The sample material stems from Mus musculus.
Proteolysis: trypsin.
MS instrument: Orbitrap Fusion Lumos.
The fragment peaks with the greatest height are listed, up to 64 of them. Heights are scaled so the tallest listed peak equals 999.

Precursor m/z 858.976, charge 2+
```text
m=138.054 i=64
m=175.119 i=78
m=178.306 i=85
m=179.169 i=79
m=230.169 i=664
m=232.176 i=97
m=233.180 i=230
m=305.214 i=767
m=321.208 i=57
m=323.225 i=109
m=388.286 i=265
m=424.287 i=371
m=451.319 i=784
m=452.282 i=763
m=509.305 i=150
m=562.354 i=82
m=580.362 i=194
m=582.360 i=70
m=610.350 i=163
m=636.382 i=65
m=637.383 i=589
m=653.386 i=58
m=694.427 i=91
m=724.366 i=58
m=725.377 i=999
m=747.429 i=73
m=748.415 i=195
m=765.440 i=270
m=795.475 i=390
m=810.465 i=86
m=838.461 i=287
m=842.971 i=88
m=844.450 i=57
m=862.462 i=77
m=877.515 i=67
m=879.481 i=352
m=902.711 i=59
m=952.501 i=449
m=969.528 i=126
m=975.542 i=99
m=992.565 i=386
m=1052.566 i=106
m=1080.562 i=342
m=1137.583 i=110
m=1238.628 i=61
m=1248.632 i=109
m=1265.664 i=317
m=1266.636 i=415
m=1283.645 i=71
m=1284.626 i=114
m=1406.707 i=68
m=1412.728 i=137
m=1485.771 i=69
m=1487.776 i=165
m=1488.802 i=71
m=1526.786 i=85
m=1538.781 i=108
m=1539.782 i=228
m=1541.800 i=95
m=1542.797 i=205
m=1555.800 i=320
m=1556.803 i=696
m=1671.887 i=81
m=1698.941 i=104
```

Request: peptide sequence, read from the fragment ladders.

Precursor record: m/z 858.976 | charge 2+ | neutral mass 1715.937 Da.

In the y series, reading runs from the C-terminus and begins at water plus a proton (19.018):
y1 451.319: +432.301 = K(+304.21)
y2 580.362: +129.043 = E
y3 637.383: +57.021 = G
y4 765.440: +128.057 = Q
y5 879.481: +114.041 = N
y6 992.565: +113.084 = L/I
y? 1265.664: +273.099 = a gap that may be S + W (this step gives no order)
Difference between MH+ and the last y ion: 451.28 = F with the terminal +304.21

b ladder, starting at 1.007 for a proton, read from the N-terminus:
b1 452.282: +451.275 = F with the terminal +304.21
b2 509.305: +57.023 = G
b3 610.350: +101.045 = T
b4 725.377: +115.027 = D
b5 838.461: +113.084 = L/I
b6 952.501: +114.040 = N
b7 1080.562: +128.061 = Q
b8 1137.583: +57.021 = G
b9 1266.636: +129.053 = E
Final b -> MH+ less water: 432.30 = K(+304.21)

The matching sequence is [+304.2071]-FGTDLNQGEK[+304.2071], which has a calculated mass of 1715.934 Da. Telling L from I takes more than these masses.

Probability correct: 0.99
What each peak is:
m/z 451.32: y1
m/z 580.36: y2
m/z 637.38: y3
m/z 765.44: y4
m/z 879.48: y5
m/z 992.57: y6
m/z 1265.66: y9
m/z 452.28: b1
m/z 509.31: b2
m/z 610.35: b3
m/z 725.38: b4
m/z 838.46: b5
m/z 952.50: b6
m/z 1080.56: b7
m/z 1137.58: b8
m/z 1266.64: b9
m/z 562.35: y2-H2O
m/z 747.43: y4-H2O
m/z 748.42: y4-NH3
m/z 862.46: y5-NH3
m/z 975.54: y6-NH3
m/z 424.29: a1
m/z 582.36: a3
m/z 810.47: a5
m/z 1052.57: a7
m/z 1238.63: a9
m/z 305.21: cleaved tag